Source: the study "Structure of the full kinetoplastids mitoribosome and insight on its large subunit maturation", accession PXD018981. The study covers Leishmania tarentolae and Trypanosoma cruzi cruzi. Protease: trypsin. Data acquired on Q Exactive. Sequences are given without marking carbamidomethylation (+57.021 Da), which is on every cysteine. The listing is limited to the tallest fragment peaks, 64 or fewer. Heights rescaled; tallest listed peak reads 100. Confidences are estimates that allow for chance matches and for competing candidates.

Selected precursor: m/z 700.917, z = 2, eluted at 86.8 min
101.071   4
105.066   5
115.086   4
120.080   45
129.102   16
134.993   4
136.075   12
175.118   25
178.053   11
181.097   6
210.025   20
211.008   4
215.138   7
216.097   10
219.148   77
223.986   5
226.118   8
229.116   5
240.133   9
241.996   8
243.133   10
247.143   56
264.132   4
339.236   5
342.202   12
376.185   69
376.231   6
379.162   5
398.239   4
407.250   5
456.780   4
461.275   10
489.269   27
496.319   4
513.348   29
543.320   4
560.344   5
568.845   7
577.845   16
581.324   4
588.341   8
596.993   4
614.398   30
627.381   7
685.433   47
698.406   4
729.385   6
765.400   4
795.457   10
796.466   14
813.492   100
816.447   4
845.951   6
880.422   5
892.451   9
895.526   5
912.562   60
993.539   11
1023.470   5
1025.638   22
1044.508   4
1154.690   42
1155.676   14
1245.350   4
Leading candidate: FVELVQATPLKR
Match probability: 0.99
Other possibilities: n/a
Modifications: none
Elemental formula: C65H109N17O17
Monoisotopic mass: 1399.8187 Da
Explained intensity: 76%
Backbone bonds with an ion: 9 of 11
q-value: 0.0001
Precursor neutral mass: 1399.819 Da
Ions assigned: 813.492 is y7 | 219.148 is a2 | 376.185 is b3 | 912.562 is y8 | 247.143 is b2 | 685.433 is y6 | 120.080 is immonium F | 1154.690 is y10 | 614.398 is y5 | 513.348 is y4 | 489.269 is b4 | 175.118 is y1 | 1025.638 is y9 | 577.845 is y10(2+) | 796.466 is y7-17 | 342.202 is VEL internal | 461.275 is a4 | 243.133 is EL internal | 588.341 is b5 | 215.138 is EL-28 internal | 627.381 is y11(2+) | 568.845 is y10-18(2+) | 407.250 is y7(2+) | 560.344 is a5 | 895.526 is y8-17 | 229.116 is VE internal | 339.236 is PLK internal | 456.780 is y8(2+) | 101.071 is immonium Q | 496.319 is y4-17